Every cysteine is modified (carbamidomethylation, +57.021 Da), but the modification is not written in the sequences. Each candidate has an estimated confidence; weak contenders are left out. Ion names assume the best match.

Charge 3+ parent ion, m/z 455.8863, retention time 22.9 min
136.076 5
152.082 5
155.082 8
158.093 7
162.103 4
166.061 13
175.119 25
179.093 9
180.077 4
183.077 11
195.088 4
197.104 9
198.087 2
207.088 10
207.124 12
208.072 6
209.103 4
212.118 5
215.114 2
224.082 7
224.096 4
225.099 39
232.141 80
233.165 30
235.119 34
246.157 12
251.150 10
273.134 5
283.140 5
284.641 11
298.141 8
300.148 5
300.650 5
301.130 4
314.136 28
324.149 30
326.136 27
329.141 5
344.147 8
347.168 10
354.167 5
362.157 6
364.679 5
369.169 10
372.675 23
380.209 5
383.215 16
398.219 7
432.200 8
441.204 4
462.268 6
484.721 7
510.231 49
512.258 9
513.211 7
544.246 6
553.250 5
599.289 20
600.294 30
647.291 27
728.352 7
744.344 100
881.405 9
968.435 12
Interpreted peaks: 136.076: immonium Y; 158.093: y1-NH3; 175.119: y1; 197.104: int(HS-CO); 207.088: int(HS-H2O); 207.124: int(HP-CO); 215.114: y2-NH3; 225.099: int(HS); 232.141: y2; 233.165: a2; 235.119: int(HP); 251.150: int(LH); 273.134: int(HY-CO); 301.130: int(HY); 324.149: y5++; 344.147: int(HSH-H2O); 347.168: y3; 362.157: int(HSH); 369.169: y9+++; 372.675: y6++; 380.209: b3-H2O; 398.219: b3; 432.200: y7-H2O++; 441.204: y7++; 484.721: y8++; 510.231: y4; 513.211: int(PHYD); 544.246: y9-H2O++; 553.250: y9++; 647.291: y5; 744.344: y6; 881.405: y7; 968.435: y8
Possible identities: {"FLHSHPHYDGR": 0.99}
Formula: C62H84N20O16
Theoretical neutral mass: 1364.6374 Da
Intensity explained: 68%
Bonds covered: 9 of 10
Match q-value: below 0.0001
Precursor neutral mass: 1364.637 Da
Order taken from the database: F1-L2

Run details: Source species: Cajanus cajan. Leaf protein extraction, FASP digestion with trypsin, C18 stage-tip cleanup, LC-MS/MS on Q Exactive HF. Proteins were cut into peptides with trypsin. For these measurements the instrument was Q Exactive HF.